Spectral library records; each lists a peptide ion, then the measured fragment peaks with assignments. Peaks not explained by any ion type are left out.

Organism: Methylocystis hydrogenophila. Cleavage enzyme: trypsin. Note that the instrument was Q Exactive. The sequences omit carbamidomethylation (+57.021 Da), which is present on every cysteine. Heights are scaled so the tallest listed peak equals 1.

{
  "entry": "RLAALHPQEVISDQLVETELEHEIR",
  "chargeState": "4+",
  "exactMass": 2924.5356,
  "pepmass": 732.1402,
  "peakList": [[203.066,0.05,"int SD"],[226.119,0.07,"int PQ"],[277.655,0.04,"y4^2+"],[288.203,0.14,"y2"],[331.125,0.06,"int SDQ"],[355.161,0.07,"int PQE"],[417.246,0.08,"y3"],[444.265,0.06,"b8^2+"],[454.231,0.08,"y7-H2O^2+"],[508.785,0.19,"b9^2+"],[513.764,0.11,"y8^2+"],[525.351,0.13,"b5"],[554.305,0.22,"y4"],[557.977,0.05,"b15^3+"],[558.319,0.44,"b10^2+"],[569.281,0.07,"y9-H2O^2+"],[578.285,0.08,"y9^2+"],[614.861,0.38,"b11^2+"],[627.820,0.08,"y10^2+"],[634.416,0.10,"a6"],[649.374,0.07,"b12-H2O^2+"],[658.377,0.17,"b12^2+"],[662.410,0.69,"b6"],[683.346,0.24,"y5"],[706.885,0.05,"b13-H2O^2+"],[715.891,0.44,"b13^2+"],[727.636,0.05,"precursor-H2O^4+"],[727.889,0.08,"precursor-NH3^4+"],[728.138,0.08,"precursor-NH3^4+ 13C"],[755.384,0.13,"y19^3+"],[771.408,0.05,"b14-NH3^2+"],[779.920,1.00,"b14^2+"],[796.430,0.30,"y6"],[827.954,0.05,"b15-NH3^2+"],[836.462,0.45,"b15^2+"],[849.424,0.05,"y14^2+"],[885.996,0.07,"b16^2+"],[905.961,0.06,"y15^2+"],[925.472,0.22,"y7"],[1020.017,0.06,"y17^2+"],[1026.521,0.42,"y8"],[1137.555,0.12,"y9-H2O"],[1155.564,0.64,"y9"],[1254.633,0.28,"y10"],[1367.718,0.05,"y11"]]
}
Confidence in the match: very strong, 99%

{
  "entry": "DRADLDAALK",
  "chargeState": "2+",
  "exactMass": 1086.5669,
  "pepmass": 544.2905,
  "peakList": [[84.081,0.32,"imm(K-NH3)"],[86.097,1.00,"imm(L/I)"],[88.040,0.04,"a1"],[129.102,0.51,"y1-H2O"],[130.086,0.39,"y1-NH3"],[147.113,0.76,"y1"],[242.187,0.05,"y2-H2O"],[255.108,0.07,"b2-NH3"],[260.197,0.32,"y2"],[272.135,0.07,"b2"],[331.234,0.04,"y3"],[379.177,0.09,"b7^2+"],[402.271,0.22,"y4"],[458.200,0.10,"b4"],[486.777,0.30,"y9^2+"],[535.288,0.09,"precursor-H2O^2+"],[535.780,0.09,"precursor-NH3^2+"],[571.283,0.05,"b5"],[630.381,0.06,"y6"],[757.346,0.26,"b7"],[800.386,0.17,"a8"],[828.384,0.71,"b8"],[913.475,0.22,"a9"],[941.469,0.31,"b9"]]
}
Confidence in the match: very strong, 99%

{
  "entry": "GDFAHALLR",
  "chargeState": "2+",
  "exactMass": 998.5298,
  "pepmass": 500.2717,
  "peakList": [[86.097,0.08,"imm(L/I)"],[110.072,0.33,"imm(H)"],[120.081,1.00,"imm(F)"],[145.061,0.05,"a2"],[157.134,0.01,"int AL-CO"],[158.093,0.04,"y1-NH3"],[173.056,0.07,"b2"],[175.119,0.25,"y1"],[181.109,0.03,"int AH-CO"],[185.129,0.01,"int AL"],[191.118,0.04,"int FA-CO"],[209.103,0.11,"int AH"],[219.114,0.03,"int FA"],[235.109,0.02,"int DF-CO"],[263.103,0.02,"int DF"],[271.177,0.03,"y2-NH3"],[280.141,0.02,"int AHA"],[288.203,0.07,"y2"],[292.131,0.03,"a3"],[305.195,0.77,"y5^2+"],[320.124,0.34,"b3"],[340.714,0.28,"y6^2+"],[356.171,0.05,"int FAH"],[363.169,0.02,"a4"],[391.161,0.02,"b4"],[401.287,0.19,"y3"],[414.248,0.34,"y7^2+"],[435.274,0.02,"int HALL"],[455.300,0.01,"y4-NH3"],[471.760,0.09,"y8^2+"],[472.324,0.61,"y4"],[491.266,0.07,"precursor-H2O^2+"],[528.220,0.07,"b5"],[571.266,0.02,"a6"],[592.359,0.03,"y5-NH3"],[599.255,0.07,"b6"],[609.383,0.70,"y5"],[680.420,0.33,"y6"],[684.347,0.01,"a7"],[712.342,0.04,"b7"],[827.489,0.09,"y7"]]
}
Confidence in the match: very strong, 99%

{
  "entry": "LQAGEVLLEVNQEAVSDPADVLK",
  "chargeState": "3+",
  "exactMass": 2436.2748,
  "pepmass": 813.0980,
  "peakList": [[214.118,0.06,"int VN"],[225.123,0.07,"b2-NH3"],[242.150,0.28,"b2"],[243.109,0.17,"int NQ"],[243.134,0.09,"int LE"],[258.108,0.14,"int QE"],[260.198,0.09,"y2"],[284.124,0.15,"int DPA"],[313.187,0.09,"b3"],[357.177,0.10,"int AGEV"],[359.266,0.08,"y3"],[372.151,0.13,"int NQE"],[383.190,0.11,"int PADV"],[471.219,0.06,"int EVNQ"],[474.293,0.06,"y4"],[496.280,0.07,"int PADVL"],[499.254,0.10,"b5"],[581.294,0.08,"b6-NH3"],[598.320,0.20,"b6"],[627.321,0.05,"y12-H2O^2+"],[642.382,1.00,"y6"],[683.414,0.06,"a7"],[694.381,0.07,"b7-NH3"],[711.404,0.24,"b7"],[757.408,0.22,"y7"],[824.490,0.17,"b8"],[826.433,0.08,"y8-H2O"],[844.441,0.84,"y8"],[925.509,0.05,"y9-H2O"],[943.510,0.49,"y9"],[953.532,0.25,"b9"],[1014.547,0.60,"y10"],[1052.602,0.10,"b10"],[1143.590,0.25,"y11"],[1254.625,0.05,"y12-NH3"],[1385.702,0.08,"y13"]]
}
Confidence in the match: very strong, 99%

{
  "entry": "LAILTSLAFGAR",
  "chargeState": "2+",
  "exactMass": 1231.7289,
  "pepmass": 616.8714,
  "peakList": [[86.097,1.00,"imm(L/I)"],[120.081,0.19,"imm(F)"],[157.134,0.25,"a2"],[175.119,0.09,"y1"],[185.129,0.42,"b2"],[197.128,0.03,"int LT-H2O"],[199.181,0.09,"int IL-CO"],[201.124,0.03,"int SL"],[215.139,0.04,"int LT"],[227.176,0.06,"int IL"],[298.213,0.24,"b3"],[303.177,0.04,"y3"],[399.259,0.03,"int AILT"],[450.243,0.06,"y4"],[515.805,0.05,"y10-H2O^2+"],[521.284,0.13,"y5"],[634.370,0.11,"y6"],[721.399,0.23,"y7"],[822.447,0.56,"y8"],[917.522,0.03,"y9-H2O"],[935.530,0.38,"y9"],[1048.619,0.10,"y10"],[1119.650,0.02,"y11"]]
}
Confidence in the match: very strong, 99%

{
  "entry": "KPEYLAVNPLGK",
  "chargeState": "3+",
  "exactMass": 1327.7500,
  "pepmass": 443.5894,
  "peakList": [[129.102,0.31,"y1-H2O"],[130.086,0.11,"y1-NH3"],[136.076,0.15,"imm(Y)"],[147.113,0.18,"y1"],[186.123,0.10,"y2-H2O"],[204.134,0.48,"y2"],[207.639,0.18,"y4^2+"],[226.155,0.10,"b2"],[268.164,0.13,"int PLG"],[317.217,0.14,"y3"],[325.187,0.11,"int NPL"],[355.196,0.11,"b3"],[390.166,0.19,"int PEY"],[414.272,0.86,"y4"],[511.289,0.23,"y5-NH3"],[528.315,0.44,"y5"],[627.383,0.21,"y6"],[631.350,0.37,"b5"],[702.382,1.00,"b6"],[801.452,0.20,"b7"]]
}
Confidence in the match: very strong, 99%